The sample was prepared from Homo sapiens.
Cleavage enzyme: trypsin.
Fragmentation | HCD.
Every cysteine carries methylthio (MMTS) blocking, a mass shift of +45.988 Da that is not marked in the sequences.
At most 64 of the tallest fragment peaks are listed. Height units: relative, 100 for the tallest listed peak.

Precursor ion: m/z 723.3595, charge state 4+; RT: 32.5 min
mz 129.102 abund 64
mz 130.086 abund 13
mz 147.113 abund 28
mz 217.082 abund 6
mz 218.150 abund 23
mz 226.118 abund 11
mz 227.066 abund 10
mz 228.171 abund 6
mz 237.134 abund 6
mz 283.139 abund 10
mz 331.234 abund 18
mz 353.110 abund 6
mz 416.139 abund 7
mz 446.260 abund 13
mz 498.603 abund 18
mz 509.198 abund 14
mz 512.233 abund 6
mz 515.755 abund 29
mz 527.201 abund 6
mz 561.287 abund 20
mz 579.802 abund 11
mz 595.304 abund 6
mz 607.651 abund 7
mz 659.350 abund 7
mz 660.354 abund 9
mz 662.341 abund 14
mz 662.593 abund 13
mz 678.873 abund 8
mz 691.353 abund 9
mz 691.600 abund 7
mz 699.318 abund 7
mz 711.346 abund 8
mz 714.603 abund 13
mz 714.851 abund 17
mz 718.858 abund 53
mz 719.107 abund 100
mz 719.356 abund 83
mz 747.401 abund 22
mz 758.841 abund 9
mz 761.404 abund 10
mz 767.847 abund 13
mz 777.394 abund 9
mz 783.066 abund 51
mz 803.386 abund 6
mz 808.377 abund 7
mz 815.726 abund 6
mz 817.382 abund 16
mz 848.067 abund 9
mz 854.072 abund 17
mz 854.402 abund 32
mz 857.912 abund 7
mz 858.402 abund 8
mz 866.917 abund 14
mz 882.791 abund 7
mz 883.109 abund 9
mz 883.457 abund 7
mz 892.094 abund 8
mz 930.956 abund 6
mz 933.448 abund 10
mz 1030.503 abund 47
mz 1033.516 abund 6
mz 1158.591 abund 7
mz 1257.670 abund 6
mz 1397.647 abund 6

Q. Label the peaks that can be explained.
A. {"147.113": "y1 +K", "218.150": "y2 +A", "331.234": "y3 +I", "446.260": "y4 +D", "561.287": "y5 +N(+0.98)", "660.354": "y6 +V", "761.404": "y7 +T", "933.448": "y9 +GD", "1030.503": "y10 +P", "515.755": "y10++", "1158.591": "y11 +K", "579.802": "y11++", "1257.670": "y12 +V", "678.873": "y13++ +V", "747.401": "y14++ +H", "498.603": "y14+++", "607.651": "y18+++", "783.066": "y23+++", "882.791": "y26+++ +GNK", "662.341": "y26++++", "416.139": "b4", "699.318": "b14++", "767.847": "b15++ +H", "512.233": "b15+++", "817.382": "b16++ +V", "866.917": "b17++ +V", "930.956": "b18++ +K", "815.726": "b24+++", "854.072": "b25+++ +D", "129.102": "y1-H2O", "130.086": "y1-NH3", "227.066": "b2-H2O", "758.841": "b15-H2O++", "808.377": "b16-H2O++", "857.912": "b17-H2O++", "858.402": "b17-NH3++", "217.082": "a2", "718.858": "p-H2O++++", "719.107": "p-NH3++++", "228.171": "internal-VK", "237.134": "internal-VH", "662.593": "y26++++ 13C", "719.356": "p-NH3++++ 13C", "854.402": "b25+++ 13C"}

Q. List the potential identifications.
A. EDGNKPGKEDGNGVHVVKPGDTVN(+0.98)DIAK, probability 99%